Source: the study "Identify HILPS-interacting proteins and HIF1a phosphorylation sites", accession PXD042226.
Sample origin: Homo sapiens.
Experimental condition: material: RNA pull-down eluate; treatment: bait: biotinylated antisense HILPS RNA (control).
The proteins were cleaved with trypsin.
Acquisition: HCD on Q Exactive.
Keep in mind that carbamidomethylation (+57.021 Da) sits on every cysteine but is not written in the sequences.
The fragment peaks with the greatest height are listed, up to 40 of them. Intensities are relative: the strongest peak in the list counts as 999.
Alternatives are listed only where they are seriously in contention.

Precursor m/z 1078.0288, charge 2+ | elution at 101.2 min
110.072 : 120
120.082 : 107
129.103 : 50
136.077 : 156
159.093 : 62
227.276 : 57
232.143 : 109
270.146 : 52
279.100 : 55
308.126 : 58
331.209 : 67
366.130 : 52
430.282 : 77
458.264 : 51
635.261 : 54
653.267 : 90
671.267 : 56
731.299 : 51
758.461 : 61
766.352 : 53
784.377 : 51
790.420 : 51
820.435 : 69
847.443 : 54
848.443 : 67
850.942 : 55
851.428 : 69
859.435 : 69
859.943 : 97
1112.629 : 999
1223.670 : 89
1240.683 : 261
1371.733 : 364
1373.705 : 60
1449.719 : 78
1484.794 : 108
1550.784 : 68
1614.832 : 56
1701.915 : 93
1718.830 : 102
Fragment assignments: 232.143 (y2 +GR); 331.209 (y3 +V); 430.282 (y4 +V); 758.461 (y7 +QTV); 1112.629 (y10 +PWA); 1240.683 (y11 +Q); 1371.733 (y12 +M); 1484.794 (y13 +I); 850.942 (y15++ +SE); 308.126 (b3 +YGS); 671.267 (b6 +FSE); 1223.670 (y11-NH3); 653.267 (b6-H2O); 766.352 (b7-H2O); 120.082 (F immonium); 136.077 (Y immonium); 159.093 (W immonium)
Rank 1: YGSFSEIMQPWAQTVVVGR
Confidence in the match: 90%
Elemental formula: C98H147N25O28S
Precursor error: -6.4 ppm
Matched intensity: 64%
From protein: Acetyl-CoA carboxylase 1 (ACACA, Q13085)
Position in protein: 1957-1975
Organism: Homo sapiens
Precursor neutral mass: 2154.043 Da
Termini: one end was not made by the enzyme